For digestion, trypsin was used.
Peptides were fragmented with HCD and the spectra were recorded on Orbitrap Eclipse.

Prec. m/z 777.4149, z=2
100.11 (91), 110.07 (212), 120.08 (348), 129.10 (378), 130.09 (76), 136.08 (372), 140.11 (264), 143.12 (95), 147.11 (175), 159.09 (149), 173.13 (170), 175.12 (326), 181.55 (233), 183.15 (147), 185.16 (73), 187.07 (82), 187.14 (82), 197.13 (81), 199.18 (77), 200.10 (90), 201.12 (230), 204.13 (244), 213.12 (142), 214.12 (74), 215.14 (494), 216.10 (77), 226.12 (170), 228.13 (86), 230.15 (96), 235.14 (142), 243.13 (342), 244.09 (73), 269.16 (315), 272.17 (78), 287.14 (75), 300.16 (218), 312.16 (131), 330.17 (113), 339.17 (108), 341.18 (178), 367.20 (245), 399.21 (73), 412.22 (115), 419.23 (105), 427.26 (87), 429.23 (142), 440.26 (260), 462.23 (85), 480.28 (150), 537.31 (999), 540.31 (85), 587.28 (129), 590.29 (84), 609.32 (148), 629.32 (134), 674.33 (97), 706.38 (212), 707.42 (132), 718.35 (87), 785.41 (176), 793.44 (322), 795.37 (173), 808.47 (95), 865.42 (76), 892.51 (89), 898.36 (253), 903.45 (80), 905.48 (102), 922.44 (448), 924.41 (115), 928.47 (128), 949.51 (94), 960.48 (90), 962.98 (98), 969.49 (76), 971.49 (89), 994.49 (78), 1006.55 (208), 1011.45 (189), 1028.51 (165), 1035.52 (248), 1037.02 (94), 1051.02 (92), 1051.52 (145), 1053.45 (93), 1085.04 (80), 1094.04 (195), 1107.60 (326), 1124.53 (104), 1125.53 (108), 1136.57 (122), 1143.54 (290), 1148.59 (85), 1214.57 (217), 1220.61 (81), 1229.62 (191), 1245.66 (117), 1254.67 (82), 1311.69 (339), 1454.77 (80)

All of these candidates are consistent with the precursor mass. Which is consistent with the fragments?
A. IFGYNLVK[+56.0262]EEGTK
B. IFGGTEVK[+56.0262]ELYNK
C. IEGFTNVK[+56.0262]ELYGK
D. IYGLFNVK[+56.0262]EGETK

The answer is IEGFTNVK[+56.0262]ELYGK, option C. b and y ions that find a matching peak: 2 for A, 1 for B, 13 for C and 1 for D.

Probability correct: 90%
Peak assignments: imm F at 120.08 | y1-H2O+ at 129.10 | y1-NH3+ at 130.09 | imm Y at 136.08 | y1+ at 147.11 | y2+ at 204.13 | a2+ at 215.14 | b2+ at 243.13 | b3+ at 300.16 | y3+ at 367.20 | K[+56.0262]EL internal at 427.26 | FTNV internal at 462.23 | y4+ at 480.28 | y5+ at 609.32 | y6+ at 793.44 | y7+ at 892.51 | b8-NH3+ at 928.47 | y8+ at 1006.55 | y9+ at 1107.60 | y10+ at 1254.67 | y11+ at 1311.69